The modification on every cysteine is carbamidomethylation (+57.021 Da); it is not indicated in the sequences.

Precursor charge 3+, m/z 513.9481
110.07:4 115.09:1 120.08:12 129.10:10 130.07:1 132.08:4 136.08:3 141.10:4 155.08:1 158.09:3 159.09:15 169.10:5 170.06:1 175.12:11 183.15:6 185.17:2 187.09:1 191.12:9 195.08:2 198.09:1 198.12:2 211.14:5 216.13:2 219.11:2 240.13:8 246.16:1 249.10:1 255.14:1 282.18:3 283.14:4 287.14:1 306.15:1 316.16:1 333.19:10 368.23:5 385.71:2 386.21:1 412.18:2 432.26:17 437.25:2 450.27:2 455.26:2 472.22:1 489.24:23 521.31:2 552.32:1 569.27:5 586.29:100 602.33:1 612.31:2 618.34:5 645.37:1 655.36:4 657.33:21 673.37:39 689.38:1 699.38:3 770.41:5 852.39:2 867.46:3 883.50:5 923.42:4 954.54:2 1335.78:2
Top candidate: AFSKPAAPLAPGQER, probability 0.99
Formula: C69H110N20O20
Theoretical neutral mass: 1538.8205 Da
Precursor mass error: +1.3 ppm
Backbone bonds with an ion: 9 of 14
Observed mass: 1538.822 Da
Order not shown by the fragments: A1-F2, K4-A6, G12-E14
Ion assignments:
110.07 4 ?
115.09 1 ?
120.08 12 imm(F)
129.10 10 ?
130.07 1 ?
132.08 4 ?
136.08 3 ?
141.10 4 int(PA-CO)
155.08 1 int(PG)
158.09 3 y1-NH3+
159.09 15 ?
169.10 5 int(PA)
170.06 1 ?
175.12 11 y1+
183.15 6 int(PL-CO)
185.17 2 ?
187.09 1 ?
191.12 9 a2+
195.08 2 ?
198.09 1 ?
198.12 2 int(SK-H2O)
211.14 5 int(PL)
216.13 2 int(SK)
219.11 2 b2+
240.13 8 int(PAA)
246.16 1 ?
249.10 1 ?
255.14 1 ?
282.18 3 int(APL)
283.14 4 int(PGQ)
287.14 1 y2-NH3+
306.15 1 b3+
316.16 1 ?
333.19 10 ?
368.23 5 int(KPAA)
385.71 2 b8++
386.21 1 ?
412.18 2 int(PGQE)
432.26 17 ?
437.25 2 ?
450.27 2 int(PAAPL)
455.26 2 ?
472.22 1 y4-NH3+
489.24 23 y4+
521.31 2 int(PAAPLA)
552.32 1 ?
569.27 5 y5-NH3+
586.29 100 y5+
602.33 1 b6+
612.31 2 ?
618.34 5 ?
645.37 1 a7+
655.36 4 b7-H2O+
657.33 21 y6+
673.37 39 b7+
689.38 1 ?
699.38 3 ?
770.41 5 b8+
852.39 2 ?
867.46 3 y8+
883.50 5 b9+
923.42 4 ?
954.54 2 b10+
1335.78 2 ?

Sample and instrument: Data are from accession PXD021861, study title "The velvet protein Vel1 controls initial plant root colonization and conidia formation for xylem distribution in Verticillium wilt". The sample was sourced from Verticillium dahliae JR2. Sample conditions: strain: JR2; material: mycelium; medium: potato dextrose medium; time: 72 h growth; extract: GFP-Trap affinity pull-down. Enzyme: trypsin. Measured on Q Exactive HF. Fragment m/z values are singly charged equivalents where a charge could be assigned, and as recorded otherwise.